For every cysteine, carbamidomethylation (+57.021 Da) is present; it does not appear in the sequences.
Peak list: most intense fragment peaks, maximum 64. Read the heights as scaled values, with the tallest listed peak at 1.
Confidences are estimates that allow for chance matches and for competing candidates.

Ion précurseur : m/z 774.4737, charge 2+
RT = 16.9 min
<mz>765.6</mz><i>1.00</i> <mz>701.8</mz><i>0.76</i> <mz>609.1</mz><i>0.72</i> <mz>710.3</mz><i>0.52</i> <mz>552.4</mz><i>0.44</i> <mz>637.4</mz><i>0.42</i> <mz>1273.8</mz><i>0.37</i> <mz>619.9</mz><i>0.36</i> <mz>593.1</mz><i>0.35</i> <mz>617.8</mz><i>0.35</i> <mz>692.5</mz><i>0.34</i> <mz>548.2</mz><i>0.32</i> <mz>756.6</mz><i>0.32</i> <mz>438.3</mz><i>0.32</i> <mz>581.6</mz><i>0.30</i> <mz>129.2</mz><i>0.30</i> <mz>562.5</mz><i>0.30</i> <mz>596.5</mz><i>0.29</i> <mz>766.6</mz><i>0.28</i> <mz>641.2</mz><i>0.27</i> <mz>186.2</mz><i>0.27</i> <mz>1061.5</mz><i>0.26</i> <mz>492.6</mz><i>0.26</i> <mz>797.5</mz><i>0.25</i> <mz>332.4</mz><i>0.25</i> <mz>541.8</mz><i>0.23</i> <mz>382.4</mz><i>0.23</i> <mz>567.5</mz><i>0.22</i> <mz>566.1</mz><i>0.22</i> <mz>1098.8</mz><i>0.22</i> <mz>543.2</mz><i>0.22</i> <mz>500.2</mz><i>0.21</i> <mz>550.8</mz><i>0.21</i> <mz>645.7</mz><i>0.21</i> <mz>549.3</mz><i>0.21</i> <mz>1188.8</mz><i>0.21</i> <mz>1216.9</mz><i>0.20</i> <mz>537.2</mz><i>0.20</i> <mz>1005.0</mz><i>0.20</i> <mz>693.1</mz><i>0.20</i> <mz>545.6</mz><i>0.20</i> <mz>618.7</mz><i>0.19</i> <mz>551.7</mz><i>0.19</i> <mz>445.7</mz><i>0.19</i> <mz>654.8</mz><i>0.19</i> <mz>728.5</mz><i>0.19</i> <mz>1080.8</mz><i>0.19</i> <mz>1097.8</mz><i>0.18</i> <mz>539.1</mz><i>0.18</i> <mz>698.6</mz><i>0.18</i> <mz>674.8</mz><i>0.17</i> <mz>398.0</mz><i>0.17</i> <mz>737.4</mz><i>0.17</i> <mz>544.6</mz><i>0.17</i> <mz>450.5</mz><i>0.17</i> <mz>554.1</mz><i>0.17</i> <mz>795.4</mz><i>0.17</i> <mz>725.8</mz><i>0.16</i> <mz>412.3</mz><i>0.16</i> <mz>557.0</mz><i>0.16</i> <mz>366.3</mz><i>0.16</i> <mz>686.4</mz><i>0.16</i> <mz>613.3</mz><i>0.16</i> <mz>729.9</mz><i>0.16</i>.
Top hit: VTIHSGRPGVVIGKK
ID confidence: 99%
Elemental formula: C69H122N22O18
Intensity explained: 34%
Cleavages seen: 9 of 14
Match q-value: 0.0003
Organism: Methylorubrum extorquens
Explained peaks: 332.4 y3; 544.6 y5; 797.5 y8; 1097.8 y11; 617.8 y12(2+); 674.8 y13(2+); 552.4 b11(2+); 1216.9 b12; 1273.8 b13; 637.4 b13(2+); 701.8 b14(2+); 129.2 y1-18; 567.5 a6; 609.1 b12(2+) or y12-18(2+); 765.6 precursor-18(2+)

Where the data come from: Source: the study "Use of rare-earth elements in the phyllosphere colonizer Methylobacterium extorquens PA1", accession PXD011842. The sample derives from Methylorubrum extorquens PA1. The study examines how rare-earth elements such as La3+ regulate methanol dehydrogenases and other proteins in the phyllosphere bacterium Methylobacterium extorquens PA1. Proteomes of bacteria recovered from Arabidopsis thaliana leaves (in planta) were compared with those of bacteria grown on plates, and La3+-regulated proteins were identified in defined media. Experimental condition: strain: PA1; material: bacterial cells. Proteins were cut into peptides with trypsin. MS/MS on Orbitrap Fusion, fragmentation by HCD. The fragment scans are low resolution (about ±0.5 m/z).